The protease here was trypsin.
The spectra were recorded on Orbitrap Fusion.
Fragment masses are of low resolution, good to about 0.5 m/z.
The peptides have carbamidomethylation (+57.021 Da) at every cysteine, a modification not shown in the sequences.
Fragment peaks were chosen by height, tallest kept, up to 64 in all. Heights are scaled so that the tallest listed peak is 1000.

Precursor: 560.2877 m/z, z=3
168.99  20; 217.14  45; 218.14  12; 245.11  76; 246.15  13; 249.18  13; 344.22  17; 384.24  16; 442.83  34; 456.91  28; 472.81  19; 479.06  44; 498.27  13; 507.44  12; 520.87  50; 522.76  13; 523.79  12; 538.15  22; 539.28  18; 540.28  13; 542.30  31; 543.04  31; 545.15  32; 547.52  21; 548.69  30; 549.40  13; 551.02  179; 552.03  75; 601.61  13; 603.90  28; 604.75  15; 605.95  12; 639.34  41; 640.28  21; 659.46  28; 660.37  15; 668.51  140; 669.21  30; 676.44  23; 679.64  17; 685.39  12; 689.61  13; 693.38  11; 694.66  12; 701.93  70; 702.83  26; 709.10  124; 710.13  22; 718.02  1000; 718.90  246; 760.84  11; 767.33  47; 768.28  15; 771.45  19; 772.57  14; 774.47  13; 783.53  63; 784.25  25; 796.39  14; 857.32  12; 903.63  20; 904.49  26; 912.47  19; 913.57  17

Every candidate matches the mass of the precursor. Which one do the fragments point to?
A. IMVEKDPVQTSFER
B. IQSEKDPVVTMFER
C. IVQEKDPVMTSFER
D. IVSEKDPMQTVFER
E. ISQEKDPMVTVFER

Select A (IMVEKDPVQTSFER). Ion matches (b and y): 16 for A, 4 for B, 4 for C, 1 for D and 2 for E.

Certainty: very strong
Annotated peaks: {"a2": 217.14, "b2": 245.11, "b8++": 456.91, "b9++": 520.87, "y4": 538.15, "y10++": 603.90, "y5": 639.34, "y5 isotope": 640.28, "y11++": 668.51, "y12-H2O++": 709.10, "y12++": 718.02, "y6": 767.33, "y6 isotope": 768.28, "y13++": 783.53}